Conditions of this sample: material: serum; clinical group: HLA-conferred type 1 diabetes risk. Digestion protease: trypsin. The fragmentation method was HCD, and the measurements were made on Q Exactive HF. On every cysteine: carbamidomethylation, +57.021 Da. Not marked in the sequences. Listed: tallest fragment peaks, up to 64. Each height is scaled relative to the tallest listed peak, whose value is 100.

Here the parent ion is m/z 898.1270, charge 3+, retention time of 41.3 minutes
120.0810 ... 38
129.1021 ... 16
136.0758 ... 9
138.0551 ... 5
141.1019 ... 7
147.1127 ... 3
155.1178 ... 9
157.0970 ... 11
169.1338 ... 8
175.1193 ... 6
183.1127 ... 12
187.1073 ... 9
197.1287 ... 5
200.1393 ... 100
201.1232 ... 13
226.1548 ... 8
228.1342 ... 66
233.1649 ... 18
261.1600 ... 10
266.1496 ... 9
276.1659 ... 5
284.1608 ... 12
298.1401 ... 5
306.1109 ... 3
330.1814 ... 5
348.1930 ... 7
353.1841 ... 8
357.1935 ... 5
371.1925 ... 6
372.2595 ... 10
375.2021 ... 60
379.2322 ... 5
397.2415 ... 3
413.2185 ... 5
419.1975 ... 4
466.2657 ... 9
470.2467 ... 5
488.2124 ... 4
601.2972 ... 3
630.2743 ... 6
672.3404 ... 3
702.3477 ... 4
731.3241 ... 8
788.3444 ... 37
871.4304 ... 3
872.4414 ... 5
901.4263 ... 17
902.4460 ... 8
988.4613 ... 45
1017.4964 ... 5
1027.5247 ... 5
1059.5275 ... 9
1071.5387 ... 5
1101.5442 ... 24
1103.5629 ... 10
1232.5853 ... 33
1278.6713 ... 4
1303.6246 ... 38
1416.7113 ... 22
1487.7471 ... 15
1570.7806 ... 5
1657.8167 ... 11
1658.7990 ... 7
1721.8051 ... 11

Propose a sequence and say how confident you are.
{"NIFISPVSISM(ox)ALAMLSLGTCGHTR": "99%"}

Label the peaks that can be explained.
- 175.12: y(1)
- 276.17: y(2)
- 470.25: y(4)
- 630.27: y(5)
- 731.32: y(6)
- 788.34: y(7)
- 901.43: y(8)
- 988.46: y(9)
- 1101.54: y(10)
- 1232.59: y(11)
- 1303.62: y(12)
- 1416.71: y(13)
- 1487.75: y(14)
- 1721.81: y(16)
- 1059.53: y(20) 2+
- 228.13: b(2)
- 375.20: b(3)
- 1570.78: y(15)-CH4SO
- 1657.82: y(16)-CH4SO
- 1027.52: y(20)-CH4SO 2+
- 357.19: b(3)-H2O
- 200.14: a(2)
- 169.13: internal-PV-CO
- 183.11: internal-IS-H2O
- 187.11: internal-VS
- 197.13: internal-PV
- 201.12: internal-IS
- 233.16: internal-IF-CO
- 261.16: internal-IF
- 266.15: internal-SPV-H2O
- 284.16: internal-SPV
- 306.11: internal-SM(ox)A
- 330.18: internal-FIS-H2O
- 348.19: internal-FIS
- 371.19: internal-SPVS
- 397.24: internal-ISPV
- 419.20: internal-ISM(ox)A
- 120.08: imm F

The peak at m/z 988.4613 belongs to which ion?
m/z 988.4613: y(9), the last 9 residues (SLGTCGHTR), charge 1+.

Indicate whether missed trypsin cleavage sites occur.
Missed cleavages: none.

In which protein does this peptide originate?
Corticosteroid-binding globulin (SERPINA6, P08185), residues 62 to 86.